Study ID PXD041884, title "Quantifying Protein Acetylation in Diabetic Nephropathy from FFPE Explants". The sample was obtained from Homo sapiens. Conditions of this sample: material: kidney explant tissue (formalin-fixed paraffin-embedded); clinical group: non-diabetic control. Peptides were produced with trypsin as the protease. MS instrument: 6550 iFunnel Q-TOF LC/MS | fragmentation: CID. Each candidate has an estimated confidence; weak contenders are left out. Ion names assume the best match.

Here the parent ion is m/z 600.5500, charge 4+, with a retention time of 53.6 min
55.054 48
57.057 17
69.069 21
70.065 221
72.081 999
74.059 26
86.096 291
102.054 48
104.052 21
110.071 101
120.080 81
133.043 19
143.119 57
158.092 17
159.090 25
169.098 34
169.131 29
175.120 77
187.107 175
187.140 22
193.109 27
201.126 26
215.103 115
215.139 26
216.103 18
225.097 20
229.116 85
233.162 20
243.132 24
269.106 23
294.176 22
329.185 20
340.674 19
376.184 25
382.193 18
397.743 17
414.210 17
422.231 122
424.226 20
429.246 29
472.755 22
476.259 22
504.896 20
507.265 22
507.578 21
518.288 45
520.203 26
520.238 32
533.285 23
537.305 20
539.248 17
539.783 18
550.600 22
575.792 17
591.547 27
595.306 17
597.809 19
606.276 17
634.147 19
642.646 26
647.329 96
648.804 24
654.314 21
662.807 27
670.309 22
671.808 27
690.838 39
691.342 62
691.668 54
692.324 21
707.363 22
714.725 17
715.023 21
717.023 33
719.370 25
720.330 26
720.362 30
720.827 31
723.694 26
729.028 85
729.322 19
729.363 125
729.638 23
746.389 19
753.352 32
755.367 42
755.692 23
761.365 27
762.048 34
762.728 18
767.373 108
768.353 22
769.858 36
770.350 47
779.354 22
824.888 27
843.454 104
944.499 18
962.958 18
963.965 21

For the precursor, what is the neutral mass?
(m/z − 1.00728) × 4 = 2398.171 Da.

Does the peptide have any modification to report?
No, none to report.

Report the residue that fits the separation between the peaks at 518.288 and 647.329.
The spacing comes out at 129.041. That corresponds to glutamate (E), residue mass 129.043.

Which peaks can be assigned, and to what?
y1 +R at 175.120; y4 +ETL at 518.288; y5 +E at 647.329; y7 +PV at 843.454; y7^2+ at 422.231; y8 +T at 944.499; y8^2+ at 472.755; y12^2+ at 690.838; y14^2+ +HM at 824.888; y16^2+ +YL at 962.958; y17^3+ +F at 691.342; y18^3+ +L at 729.028; y19^3+ +D at 767.373; b2 +VD at 215.103; y1-NH3 at 158.092; y6-NH3 at 729.363; y9-H2O^2+ at 507.265; y10-H2O^2+ at 575.792; b13-H2O^2+ at 769.858; a2 at 187.107; internal TL at 215.139; internal HS at 225.097; internal DL at 229.116; internal HM at 269.106; internal DLF at 376.184; internal YLH at 414.210; internal LFYL at 537.305; internal DLFY at 539.248; Imm-P at 70.065; Imm-V at 72.081; Imm-T at 74.059; Imm-L/I at 86.096; Imm-E at 102.054; Imm-M at 104.052; Imm-H at 110.071; Imm-F at 120.080; b2 isotope at 216.103

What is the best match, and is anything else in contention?
1. VDLFYLHMPDHSTPVEETLR (confidence 99%)

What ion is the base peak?
That's Imm-V at m/z 72.081, in other words the immonium ion of valine.

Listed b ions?
b2.

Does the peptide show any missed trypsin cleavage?
Missed cleavages: none.